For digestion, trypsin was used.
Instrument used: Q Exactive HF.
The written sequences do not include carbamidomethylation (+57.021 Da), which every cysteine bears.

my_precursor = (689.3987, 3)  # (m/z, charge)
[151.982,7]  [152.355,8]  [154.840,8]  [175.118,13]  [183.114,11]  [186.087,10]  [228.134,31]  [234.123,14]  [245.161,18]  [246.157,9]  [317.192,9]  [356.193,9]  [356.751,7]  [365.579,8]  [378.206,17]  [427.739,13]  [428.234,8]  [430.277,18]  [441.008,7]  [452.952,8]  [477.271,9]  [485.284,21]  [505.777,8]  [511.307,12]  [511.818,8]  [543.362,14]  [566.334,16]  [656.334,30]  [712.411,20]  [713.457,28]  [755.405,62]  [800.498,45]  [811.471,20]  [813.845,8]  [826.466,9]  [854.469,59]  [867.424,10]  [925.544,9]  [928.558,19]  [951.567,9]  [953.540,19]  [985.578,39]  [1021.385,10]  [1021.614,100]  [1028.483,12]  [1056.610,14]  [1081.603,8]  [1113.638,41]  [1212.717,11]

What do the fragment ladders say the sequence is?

At charge 3+, a precursor m/z of 689.3987 gives a neutral mass of 2065.174 Da.

y ions, from the C-terminus, starting at water plus a proton (19.018):
y1 175.118: +156.100 = R
y2 246.157: +71.039 = A
y3 317.192: +71.035 = A
y4 430.277: +113.085 = L/I
y5 543.362: +113.085 = L/I
y7 713.457: +170.095 = a gap that could be A + V, or G + L/I
y8 800.498: +87.041 = S
y9 928.558: +128.060 = Q
y10 985.578: +57.020 = G
y11 1056.610: +71.032 = A
y12 1113.638: +57.028 = G
y13 1212.717: +99.079 = V
From: last y ion; to: whole peptide (MH+); difference: 853.46 = residues not identified by this step

Here is the b series, read from the N-terminus and starting from a proton (1.007):
b(n) 656.334: +655.327 = residues not identified by this step
b(n) 755.405: +99.071 = V
b(n) 854.469: +99.064 = V
b(n) 953.540: +99.071 = V
b(n) 1081.603: +128.063 = a gap that could be Q, or A + G

The steps fix [gap 655.327]VVVGAGQS[gap 170.095]LLAAR, where a mass stands for residues that they leave open. Any L could be I.

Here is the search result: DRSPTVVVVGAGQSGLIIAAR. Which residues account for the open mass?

DRSPTV accounts for the 655.327 gap (calc. 655.329).
GL accounts for the 170.095 gap (calc. 170.106).
Total: 2065.164 Da calculated, 2065.174 Da from the precursor.

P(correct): 0.99
What each peak is: 755.405 b7, 854.469 b8, 800.498 y8, 1113.638 y12, 985.578 y10, 656.334 b6, 713.457 y7, 953.540 b9, 928.558 y9, 430.277 y4, 378.206 b7++, 1056.610 y11, 543.362 y5, 427.739 b8++, 175.118 y1, 1212.717 y13, 186.087 internal GQ, 477.271 b9++, 925.544 a9, 246.157 y2, 317.192 y3, 505.777 b10++, 1081.603 b11
Likely co-fragmented peptide: AGVQPLVNLPGVGR [z=2] - 228.134 b3, 356.193 b4, 485.284 y5, 712.411 y7, 1021.614 y10